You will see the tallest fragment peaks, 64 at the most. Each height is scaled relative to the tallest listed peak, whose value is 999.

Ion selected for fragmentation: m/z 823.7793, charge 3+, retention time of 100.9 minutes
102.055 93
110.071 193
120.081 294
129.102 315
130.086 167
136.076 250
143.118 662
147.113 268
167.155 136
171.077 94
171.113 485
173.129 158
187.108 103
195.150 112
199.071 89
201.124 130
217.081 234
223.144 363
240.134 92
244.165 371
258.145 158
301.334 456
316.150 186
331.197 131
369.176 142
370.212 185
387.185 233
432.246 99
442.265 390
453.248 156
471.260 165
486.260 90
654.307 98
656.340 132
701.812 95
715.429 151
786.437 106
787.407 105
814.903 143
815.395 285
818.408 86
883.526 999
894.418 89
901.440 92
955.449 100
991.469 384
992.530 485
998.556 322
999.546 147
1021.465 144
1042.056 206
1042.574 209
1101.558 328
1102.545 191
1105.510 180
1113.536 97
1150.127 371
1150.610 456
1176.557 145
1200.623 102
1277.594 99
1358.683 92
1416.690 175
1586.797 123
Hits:
1. AVSEVSINRSLDSLDPAGLLTSPK 99%
Formula: C106H181N29O38
Precursor mass error: +1.6 ppm
Share of listed intensity explained: 53%
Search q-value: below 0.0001
Source protein: Disks large-associated protein 1 (Dlgap1, Q9D415)
Position in protein: 416-439
Organism: Mus musculus
Observed mass: 2468.316 Da
Stretches of unproven order: A1-V2, S6-S13, P16-A17, G18-L20
What each peak is:
102.055 93 immonium E
110.071 193 ?
120.081 294 ?
129.102 315 y1-H2O
130.086 167 y1-NH3
136.076 250 ?
143.118 662 a2
147.113 268 y1
167.155 136 ?
171.077 94 ?
171.113 485 b2
173.129 158 int(SI-CO)
187.108 103 int(VS)
195.150 112 ?
199.071 89 int(SE-H2O)
201.124 130 int(SI)
217.081 234 int(SE)
223.144 363 ?
240.134 92 b3-H2O
244.165 371 y2
258.145 158 b3
301.334 456 ?
316.150 186 int(VSE)
331.197 131 y3
369.176 142 b4-H2O
370.212 185 ?
387.185 233 b4
432.246 99 y4
442.265 390 y9++
453.248 156 ?
471.260 165 ?
486.260 90 b5
654.307 98 ?
656.340 132 ?
701.812 95 ?
715.429 151 y7
786.437 106 ?
787.407 105 ?
814.903 143 ?
815.395 285 ?
818.408 86 ?
883.526 999 y9
894.418 89 ?
901.440 92 ?
955.449 100 ?
991.469 384 ?
992.530 485 y19++
998.556 322 y10
999.546 147 ?
1021.465 144 ?
1042.056 206 y20++
1042.574 209 ?
1101.558 328 ?
1102.545 191 ?
1105.510 180 ?
1113.536 97 ?
1150.127 371 y22++
1150.610 456 ?
1176.557 145 ?
1200.623 102 ?
1277.594 99 ?
1358.683 92 b13
1416.690 175 ?
1586.797 123 b15

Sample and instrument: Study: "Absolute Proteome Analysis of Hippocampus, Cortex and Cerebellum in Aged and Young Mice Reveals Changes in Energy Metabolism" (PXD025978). Organism(s): Mus musculus. The protease here was trypsin. Fragmentation: HCD; instrument: Q Exactive HF.